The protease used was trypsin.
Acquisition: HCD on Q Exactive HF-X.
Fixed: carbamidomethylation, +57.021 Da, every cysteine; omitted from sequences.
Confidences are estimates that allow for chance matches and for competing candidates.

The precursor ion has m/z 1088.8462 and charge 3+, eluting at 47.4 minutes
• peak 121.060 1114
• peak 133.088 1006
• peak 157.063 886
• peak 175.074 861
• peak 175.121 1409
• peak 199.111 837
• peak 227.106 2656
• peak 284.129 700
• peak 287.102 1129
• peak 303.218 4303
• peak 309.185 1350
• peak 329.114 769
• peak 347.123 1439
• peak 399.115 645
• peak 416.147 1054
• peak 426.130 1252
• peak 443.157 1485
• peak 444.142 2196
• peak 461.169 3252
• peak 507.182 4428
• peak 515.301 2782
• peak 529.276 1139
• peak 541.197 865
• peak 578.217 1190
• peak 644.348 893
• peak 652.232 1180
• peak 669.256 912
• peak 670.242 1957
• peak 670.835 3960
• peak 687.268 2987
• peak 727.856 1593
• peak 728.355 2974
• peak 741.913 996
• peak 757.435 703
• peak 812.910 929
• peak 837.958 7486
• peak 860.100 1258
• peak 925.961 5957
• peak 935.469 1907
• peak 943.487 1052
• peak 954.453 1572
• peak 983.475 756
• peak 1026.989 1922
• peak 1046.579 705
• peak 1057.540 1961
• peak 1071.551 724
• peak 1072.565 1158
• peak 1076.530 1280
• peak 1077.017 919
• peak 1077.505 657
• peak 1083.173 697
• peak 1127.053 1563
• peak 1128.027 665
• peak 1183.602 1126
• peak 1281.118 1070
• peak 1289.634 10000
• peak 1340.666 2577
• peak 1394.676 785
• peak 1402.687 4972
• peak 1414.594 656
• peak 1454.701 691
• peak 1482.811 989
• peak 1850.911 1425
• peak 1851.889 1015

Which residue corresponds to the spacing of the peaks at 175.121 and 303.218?
A gap of 128.097 fits lysine (K), residue mass 128.095.

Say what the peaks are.
157.063 is b2-H2O+, 175.074 is b2+, 175.121 is y1+, 199.111 is internal-PE-CO, 227.106 is internal-PE, 284.129 is internal-PEG, 287.102 is internal-GDN, 303.218 is y2+, 329.114 is b4-H2O+, 347.123 is b4+, 416.147 is internal-DNGE, 443.157 is b5-H2O+, 444.142 is b5-NH3+, 461.169 is b5+, 515.301 is y4+, 529.276 is y9++, 541.197 is b6-NH3+, 644.348 is y5+, 669.256 is b7-H2O+, 670.242 is b7-NH3+, 670.835 is y12++, 687.268 is b7+, 727.856 is y13++, 757.435 is y6+, 812.910 is y15++, 925.961 is y17++, 943.487 is y8+, 983.475 is y18++, 1026.989 is y19++, 1057.540 is y9+, 1076.530 is y20++, 1083.173 is p-NH3+++, 1127.053 is y21++, 1183.602 is y22++, 1281.118 is y24-NH3++, 1289.634 is y24++, 1340.666 is y12+, 1402.687 is y26++, 1454.701 is y13+, 1850.911 is y17+

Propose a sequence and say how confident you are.
SSGDNPEPDLTVSDPEGLNPADNGELEPDKR [99%]

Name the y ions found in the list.
y1, y2, y4, y5, y6, y8, y9, y12, y13, y15, y17, y18, y19, y20, y21, y22, y24 and y26.

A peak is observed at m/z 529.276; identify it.
Identity of m/z 529.276: y9++ - the last 9 residues (NGELEPDKR), charge 2+.